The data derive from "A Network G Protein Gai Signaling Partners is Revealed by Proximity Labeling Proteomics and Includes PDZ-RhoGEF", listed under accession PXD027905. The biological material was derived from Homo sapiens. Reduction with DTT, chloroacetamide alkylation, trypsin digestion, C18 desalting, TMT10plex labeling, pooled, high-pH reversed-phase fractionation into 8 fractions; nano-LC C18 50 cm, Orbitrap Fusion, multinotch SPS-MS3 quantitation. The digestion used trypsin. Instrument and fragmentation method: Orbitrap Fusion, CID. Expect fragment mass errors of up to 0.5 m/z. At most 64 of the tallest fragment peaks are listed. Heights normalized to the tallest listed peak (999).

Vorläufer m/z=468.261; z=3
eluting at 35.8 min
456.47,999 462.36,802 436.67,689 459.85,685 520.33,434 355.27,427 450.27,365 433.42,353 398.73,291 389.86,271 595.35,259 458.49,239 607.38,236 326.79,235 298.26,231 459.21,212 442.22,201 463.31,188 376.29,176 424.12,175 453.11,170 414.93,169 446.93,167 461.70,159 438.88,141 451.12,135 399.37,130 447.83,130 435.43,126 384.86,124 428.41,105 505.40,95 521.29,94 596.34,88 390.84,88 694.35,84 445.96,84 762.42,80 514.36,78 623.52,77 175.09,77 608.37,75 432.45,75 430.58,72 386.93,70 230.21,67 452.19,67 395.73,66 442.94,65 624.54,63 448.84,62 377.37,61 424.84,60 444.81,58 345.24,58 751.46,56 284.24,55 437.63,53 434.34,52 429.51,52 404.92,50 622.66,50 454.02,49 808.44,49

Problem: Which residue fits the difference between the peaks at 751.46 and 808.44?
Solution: With a residue mass of 57.02, glycine (G) matches the gap of 56.98.

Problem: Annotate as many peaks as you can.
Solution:
y1	376.29
y2	463.31
y3	520.33
y4	607.38
y5	694.35
y6	751.46
y7	808.44
y7²⁺	404.92
b3	595.35
b3²⁺	298.26
b4²⁺	326.79
b5²⁺	355.27
b6²⁺	398.73
b7²⁺	442.22
b9²⁺	514.36
y7-H2O²⁺	395.73
b6-H2O²⁺	389.86
b7-H2O²⁺	433.42
b8-H2O²⁺	461.70
b9-H2O²⁺	505.40
p-H2O³⁺	462.36
y1 iso1	377.37
y3 iso1	521.29
b3 iso1	596.34
y4 iso1	608.37

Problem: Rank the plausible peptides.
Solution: [+229.1629]-VEHGGSSGSK[+229.1629] (confidence 0.99)

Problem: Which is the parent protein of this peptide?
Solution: Transcription initiation factor IIE subunit beta (GTF2E2, P29084), residues 43 to 52.